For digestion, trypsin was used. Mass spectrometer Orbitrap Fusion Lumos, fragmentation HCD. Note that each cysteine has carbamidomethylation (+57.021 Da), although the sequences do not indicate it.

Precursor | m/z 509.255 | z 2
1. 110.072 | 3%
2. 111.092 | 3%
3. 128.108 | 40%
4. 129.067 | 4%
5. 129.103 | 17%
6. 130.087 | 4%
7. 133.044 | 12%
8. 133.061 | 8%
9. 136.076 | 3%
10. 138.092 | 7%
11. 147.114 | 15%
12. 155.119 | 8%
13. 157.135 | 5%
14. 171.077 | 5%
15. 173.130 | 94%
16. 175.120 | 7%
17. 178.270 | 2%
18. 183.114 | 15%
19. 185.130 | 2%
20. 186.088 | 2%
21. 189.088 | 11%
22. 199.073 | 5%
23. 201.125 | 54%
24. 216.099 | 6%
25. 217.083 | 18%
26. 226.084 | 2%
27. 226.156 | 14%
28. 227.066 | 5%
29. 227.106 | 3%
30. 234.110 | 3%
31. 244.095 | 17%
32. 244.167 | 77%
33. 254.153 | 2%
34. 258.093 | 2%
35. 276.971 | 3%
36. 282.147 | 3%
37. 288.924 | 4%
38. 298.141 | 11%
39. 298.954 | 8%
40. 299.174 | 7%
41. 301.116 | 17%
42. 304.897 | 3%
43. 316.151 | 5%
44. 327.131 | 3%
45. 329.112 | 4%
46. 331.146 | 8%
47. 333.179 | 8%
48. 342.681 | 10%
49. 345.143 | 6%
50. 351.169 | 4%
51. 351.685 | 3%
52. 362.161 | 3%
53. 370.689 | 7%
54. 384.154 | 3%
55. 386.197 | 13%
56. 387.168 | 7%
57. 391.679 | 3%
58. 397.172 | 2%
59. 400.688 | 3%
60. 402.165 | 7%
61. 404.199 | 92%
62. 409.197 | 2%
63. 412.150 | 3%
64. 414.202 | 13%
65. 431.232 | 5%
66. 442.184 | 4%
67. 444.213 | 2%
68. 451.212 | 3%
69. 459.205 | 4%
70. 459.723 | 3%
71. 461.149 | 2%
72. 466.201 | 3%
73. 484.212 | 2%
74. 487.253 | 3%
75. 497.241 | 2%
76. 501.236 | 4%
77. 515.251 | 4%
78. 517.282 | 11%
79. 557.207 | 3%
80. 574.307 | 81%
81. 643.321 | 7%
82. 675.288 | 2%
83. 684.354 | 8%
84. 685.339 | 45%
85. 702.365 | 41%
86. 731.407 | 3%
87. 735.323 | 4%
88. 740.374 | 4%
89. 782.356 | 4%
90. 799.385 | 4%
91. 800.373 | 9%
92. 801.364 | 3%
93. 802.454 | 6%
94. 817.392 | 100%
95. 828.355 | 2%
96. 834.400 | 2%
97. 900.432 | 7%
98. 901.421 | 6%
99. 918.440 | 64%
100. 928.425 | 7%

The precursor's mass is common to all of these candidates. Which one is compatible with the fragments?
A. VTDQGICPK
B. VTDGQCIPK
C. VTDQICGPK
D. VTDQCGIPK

VTDQGICPK, candidate A.

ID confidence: high
Assignments:
129.103: y1-H2O
130.087: y1-NH3
133.044: Imm-C(cam)
147.114: y1
173.130: a2
183.114: b2-H2O
186.088: internal QG
189.088: internal TD-CO
199.073: internal TD-H2O
201.125: b2
216.099: internal DQ-CO
217.083: internal TD
226.156: y2-H2O
244.095: internal DQ
244.167: y2
258.093: internal CP
298.141: b3-H2O
299.174: internal QGI
301.116: internal DQG
316.151: b3
327.131: internal TDQ-H2O
331.146: internal GIC
345.143: internal TDQ
351.685: y6^2+
387.168: y3-NH3
400.688: y7-NH3^2+
402.165: internal TDQG
404.199: y3
409.197: y7^2+
414.202: internal DQGI
444.213: b4
451.212: y8-NH3^2+
459.205: internal QGIC
459.723: y8^2+
484.212: b5-NH3
501.236: b5
517.282: y4
574.307: y5
685.339: y6-NH3
702.365: y6
799.385: y7-H2O
800.373: y7-NH3
817.392: y7
900.432: y8-H2O
901.421: y8-NH3
918.440: y8